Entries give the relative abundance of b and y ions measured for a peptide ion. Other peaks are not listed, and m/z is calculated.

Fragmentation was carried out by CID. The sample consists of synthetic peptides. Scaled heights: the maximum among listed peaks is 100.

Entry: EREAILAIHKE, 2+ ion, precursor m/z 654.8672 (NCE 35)
276.155,12 (y_2+)
286.151,2 (b_2+)
355.713,2 (y_6++)
392.222,3 (b_7++)
412.255,1 (y_7++)
413.214,17 (y_3+)
415.194,2 (b_3+)
448.764,1 (b_8++)
486.231,2 (b_4+)
517.293,30 (b_9++)
526.298,9 (y_4+)
581.341,100 (b_10++)
590.346,23 (y_10++)
597.336,11 (y_5+)
599.315,6 (b_5+)
710.420,4 (y_6+)
712.399,8 (b_6+)
783.436,16 (b_7+)
894.541,6 (y_8+)
896.520,59 (b_8+)
1023.583,2 (y_9+)
1033.579,30 (b_9+)

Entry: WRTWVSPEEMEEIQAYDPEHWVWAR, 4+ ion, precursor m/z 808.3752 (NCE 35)
246.156,1 (y_2+)
266.156,2 (y_4++)
285.486,1 (y_6+++)
315.661,1 (b_4++)
328.500,1 (y_7+++)
343.188,3 (b_2+)
359.195,2 (y_5++)
360.851,2 (y_8+++)
408.711,5 (b_6++)
427.725,4 (y_6++)
432.235,3 (y_3+)
444.235,4 (b_3+)
453.547,2 (y_10+++)
457.238,4 (b_7++)
492.246,4 (y_7++)
519.913,4 (y_12+++)
521.759,6 (b_8++)
531.304,4 (y_4+)
540.772,17 (y_8++)
557.607,4 (y_13+++)
586.280,3 (b_9++)
598.286,25 (y_9++)
600.622,4 (y_14+++)
630.315,12 (b_4+)
643.636,9 (y_15+++)
651.800,11 (b_10++)
679.817,65 (y_10++)
687.316,20 (y_16+++)
715.336,73 (y_11++)
716.322,38 (b_11++)
717.383,11 (y_5+)
729.383,29 (b_5+)
730.330,20 (y_17+++)
773.344,13 (y_18+++)
779.365,100 (y_12++)
780.843,70 (b_12++)
816.415,17 (b_6+)
834.706,31 (y_20+++)
835.907,41 (y_13++)
837.385,24 (b_13++)
838.706,6 (b_20+++)
854.442,6 (y_6+)
867.729,10 (y_21+++)
900.429,55 (y_14++)
901.414,32 (b_14++)
913.468,9 (b_7+)
929.755,9 (y_22+++)
933.755,7 (b_22+++)
936.933,27 (b_15++)
963.438,9 (y_23+++)
964.950,34 (y_15++)
983.485,21 (y_7+)
995.782,8 (b_23+++)
1015.471,5 (y_24+++)
1018.465,15 (b_16++)
1019.461,13 (b_24+++)
1030.470,25 (y_16++)
1042.510,14 (b_8+)
1075.978,21 (b_17++)
1080.537,8 (y_8+)
1094.991,19 (y_17++)
1124.504,4 (b_18++)
1159.513,7 (y_18++)
1171.553,7 (b_9+)
1189.026,3 (b_19++)
1195.564,4 (y_9+)
1208.039,6 (y_19++)
1251.555,4 (y_20++)
1257.555,2 (b_20++)
1302.594,3 (b_10+)
1429.665,2 (y_11+)

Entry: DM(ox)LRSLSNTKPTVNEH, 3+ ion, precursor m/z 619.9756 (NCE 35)
249.619,1 (y_4++)
263.070,2 (b_2+)
285.119,1 (y_2+)
348.669,5 (y_6++)
376.154,1 (b_3+)
399.162,3 (y_3+)
412.717,2 (y_7++)
463.241,1 (y_8++)
498.231,3 (y_4+)
517.750,5 (b_9++)
520.262,2 (y_9++)
532.255,5 (b_4+)
563.778,5 (y_10++)
581.798,24 (b_10++)
599.278,100 (y_5+)
663.836,1 (y_12++)
680.848,1 (b_12++)
696.331,80 (y_6+)
730.382,2 (b_13++)
732.371,10 (b_6+)
741.887,1 (y_13++)
787.404,5 (b_14++)
798.429,2 (y_14++)
819.403,10 (b_7+)
824.426,3 (y_7+)
851.925,23 (b_15++)
933.446,11 (b_8+)
1034.494,25 (b_9+)
1162.589,3 (b_10+)

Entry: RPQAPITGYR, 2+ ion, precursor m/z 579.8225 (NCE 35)
175.119,11 (y_1+)
254.161,13 (b_2+)
275.658,6 (b_5++)
305.171,5 (y_5++)
332.200,2 (b_6++)
338.182,8 (y_2+)
353.698,3 (y_6++)
382.220,6 (b_3+)
382.724,6 (b_7++)
389.216,6 (y_7++)
395.204,10 (y_3+)
411.235,10 (b_8++)
453.257,24 (b_4+)
492.767,11 (b_9++)
496.251,24 (y_4+)
501.772,46 (y_9++)
550.310,94 (b_5+)
609.336,8 (y_5+)
663.394,44 (b_6+)
706.388,44 (y_6+)
764.441,32 (b_7+)
777.425,36 (y_7+)
821.463,43 (b_8+)
905.484,10 (y_8+)
984.526,48 (b_9+)
1002.537,100 (y_9+)

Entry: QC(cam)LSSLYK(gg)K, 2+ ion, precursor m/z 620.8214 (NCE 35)
289.096,17 (b_2+)
333.203,3 (y_4++)
376.719,2 (y_5++)
389.251,47 (y_2+)
402.181,20 (b_3+)
420.235,2 (y_6++)
476.777,21 (y_7++)
489.213,11 (b_4+)
547.769,11 (b_8++)
552.314,100 (y_3+)
556.792,17 (y_8++)
576.245,14 (b_5+)
665.398,40 (y_4+)
689.329,7 (b_6+)
752.430,71 (y_5+)
839.462,93 (y_6+)
852.392,6 (b_7+)
952.546,48 (y_7+)
1094.530,18 (b_8+)
1112.577,2 (y_8+)

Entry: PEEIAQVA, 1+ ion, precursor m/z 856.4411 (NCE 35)
356.145,5 (b_3+)
469.229,9 (b_4+)
540.266,10 (b_5+)
668.325,32 (b_6+)
767.393,100 (b_7+)

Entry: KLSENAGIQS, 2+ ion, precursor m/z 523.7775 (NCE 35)
234.108,15 (y_2+)
242.186,5 (b_2+)
329.218,3 (b_3+)
347.193,2 (y_3+)
350.685,4 (b_7++)
404.214,5 (y_4+)
407.227,31 (b_8++)
458.261,24 (b_4+)
471.256,100 (b_9++)
475.251,5 (y_5+)
572.304,4 (b_5+)
589.294,4 (y_6+)
643.341,10 (b_6+)
700.362,13 (b_7+)
718.337,2 (y_7+)
805.369,3 (y_8+)
813.446,57 (b_8+)
918.453,8 (y_9+)
941.505,3 (b_9+)

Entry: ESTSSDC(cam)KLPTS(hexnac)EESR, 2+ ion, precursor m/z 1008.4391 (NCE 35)
391.194,15 (y_3+)
405.162,5 (b_4+)
492.194,3 (b_5+)
520.236,9 (y_4+)
553.245,9 (b_10++)
603.769,60 (b_11++)
607.221,36 (b_6+)
705.332,27 (y_10++)
748.825,14 (b_12++)
762.846,6 (y_11++)
767.251,10 (b_7+)
806.362,84 (y_12++)
810.348,13 (y_5+)
813.346,4 (b_13++)
849.878,2 (y_13++)
877.867,26 (b_14++)
895.346,36 (b_8+)
900.402,19 (y_14++)
911.395,7 (y_6+)
921.383,12 (b_15++)
943.918,17 (y_15++)
1105.483,2 (b_10+)
1121.532,100 (y_8+)
1206.531,95 (b_11+)
1249.627,8 (y_9+)
1409.658,98 (y_10+)
1496.642,7 (b_12+)
1524.685,3 (y_11+)
1625.685,2 (b_13+)
1754.727,6 (b_14+)
1841.759,4 (b_15+)

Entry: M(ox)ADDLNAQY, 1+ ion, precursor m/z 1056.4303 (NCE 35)
334.107,1 (b_3+)
381.177,1 (y_3+)
449.134,7 (b_4+)
495.220,6 (y_4+)
562.218,21 (b_5+)
608.304,5 (y_5+)
676.261,23 (b_6+)
723.331,4 (y_6+)
747.298,76 (b_7+)
838.358,4 (y_7+)
875.356,100 (b_8+)

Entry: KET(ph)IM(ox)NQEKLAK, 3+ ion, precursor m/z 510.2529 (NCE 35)
147.113,1 (y_1+)
218.150,1 (y_2+)
230.168,2 (y_4++)
258.145,5 (b_2+)
331.234,2 (y_3+)
350.143,3 (b_5++)
358.719,1 (y_6++)
407.164,2 (b_6++)
415.740,8 (y_7++)
439.159,5 (b_3+)
459.329,2 (y_4+)
489.258,100 (y_8++)
535.715,1 (b_8++)
545.800,28 (y_9++)
552.243,1 (b_4+)
588.372,6 (y_5+)
599.762,1 (b_9++)
636.307,2 (y_10++)
656.304,5 (b_10++)
691.823,14 (b_11++)
699.278,3 (b_5+)
700.828,8 (y_11++)
716.430,2 (y_6+)
813.321,1 (b_6+)
830.473,1 (y_7+)